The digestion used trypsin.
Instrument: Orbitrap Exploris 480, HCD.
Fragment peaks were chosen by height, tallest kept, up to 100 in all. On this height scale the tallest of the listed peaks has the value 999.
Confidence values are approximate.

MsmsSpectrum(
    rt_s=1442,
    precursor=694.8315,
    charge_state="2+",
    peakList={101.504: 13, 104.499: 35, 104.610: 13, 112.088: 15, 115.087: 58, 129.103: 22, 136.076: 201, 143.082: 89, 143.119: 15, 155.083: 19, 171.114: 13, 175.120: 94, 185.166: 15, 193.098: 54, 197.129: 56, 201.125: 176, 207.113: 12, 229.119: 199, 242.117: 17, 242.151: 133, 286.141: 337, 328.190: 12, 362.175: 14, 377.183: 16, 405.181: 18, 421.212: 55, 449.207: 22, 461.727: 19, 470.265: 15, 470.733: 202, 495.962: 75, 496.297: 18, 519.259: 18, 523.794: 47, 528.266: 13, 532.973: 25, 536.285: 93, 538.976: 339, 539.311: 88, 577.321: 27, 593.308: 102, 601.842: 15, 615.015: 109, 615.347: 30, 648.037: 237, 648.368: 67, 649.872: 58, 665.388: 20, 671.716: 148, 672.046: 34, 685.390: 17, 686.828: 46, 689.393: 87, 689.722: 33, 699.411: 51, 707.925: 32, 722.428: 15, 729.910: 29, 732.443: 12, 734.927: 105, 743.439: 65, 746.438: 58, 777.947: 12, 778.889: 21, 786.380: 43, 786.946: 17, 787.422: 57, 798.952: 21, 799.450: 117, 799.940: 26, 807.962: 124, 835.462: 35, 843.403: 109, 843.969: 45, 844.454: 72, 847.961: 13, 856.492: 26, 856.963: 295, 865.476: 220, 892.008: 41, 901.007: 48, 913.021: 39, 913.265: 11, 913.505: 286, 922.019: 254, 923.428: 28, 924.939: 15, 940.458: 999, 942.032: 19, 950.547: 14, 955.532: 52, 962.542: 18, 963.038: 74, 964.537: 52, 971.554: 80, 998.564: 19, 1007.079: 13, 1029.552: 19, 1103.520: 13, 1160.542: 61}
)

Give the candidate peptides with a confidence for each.
DLGYPGSYPYTR 0.99

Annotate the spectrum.
112.088 -> imm. R-NH3, 136.076 -> imm. Y, 175.120 -> y1, 201.125 -> a2, 229.119 -> b2, 242.117 -> PGS internal, 286.141 -> b3, 362.175 -> PYT internal, 405.181 -> YPGS internal, 421.212 -> a4, 449.207 -> b4, 461.727 -> y8-H2O^2, 470.733 -> y8^2, 519.259 -> y4-NH3, 536.285 -> y4, 786.380 -> y6, 843.403 -> y7, 923.428 -> y8-NH3, 940.458 -> y8, 1103.520 -> y9, 1160.542 -> y10

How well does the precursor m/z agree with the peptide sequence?
That is an error of +5.5 ppm, since the calculated m/z is 694.8277.

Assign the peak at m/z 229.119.
m/z 229.119, ion b2, the first 2 residues (DL), charge 1+.